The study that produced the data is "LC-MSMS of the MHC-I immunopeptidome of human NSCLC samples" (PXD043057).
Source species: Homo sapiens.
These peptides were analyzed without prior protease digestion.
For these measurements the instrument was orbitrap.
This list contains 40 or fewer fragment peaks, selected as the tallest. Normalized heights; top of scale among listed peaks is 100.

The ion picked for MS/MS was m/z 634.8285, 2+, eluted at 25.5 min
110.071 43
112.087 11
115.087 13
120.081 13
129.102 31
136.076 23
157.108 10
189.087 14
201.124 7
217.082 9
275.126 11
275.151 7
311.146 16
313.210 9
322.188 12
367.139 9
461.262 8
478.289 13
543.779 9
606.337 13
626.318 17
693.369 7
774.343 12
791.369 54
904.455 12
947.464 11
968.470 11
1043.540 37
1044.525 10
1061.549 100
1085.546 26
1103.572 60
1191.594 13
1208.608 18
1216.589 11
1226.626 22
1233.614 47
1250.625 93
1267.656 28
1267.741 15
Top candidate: RYQEVDRRF
Confidence: very likely
Mods: none | Theoretical neutral mass: 1267.6422 Da | Cleavages seen: 3 of 8 | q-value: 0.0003 | Protein: YTH domain-containing protein 1 (YTHDC1, Q96MU7) | Position in protein: 568-576 | Protein's organism: Homo sapiens | Order not fixed by the main ion series: R1-D6
Identified fragments: 1103.572 -> b8 | 791.369 -> b6 | 136.076 -> imm(Y) | 626.318 -> precursor-17^2 | 478.289 -> y3 | 120.081 -> imm(F) | 322.188 -> y2 | 774.343 -> b6-17 | 947.464 -> b7 | 112.087 -> imm(R-17) | 543.779 -> b8-17^2 | 461.262 -> y3-17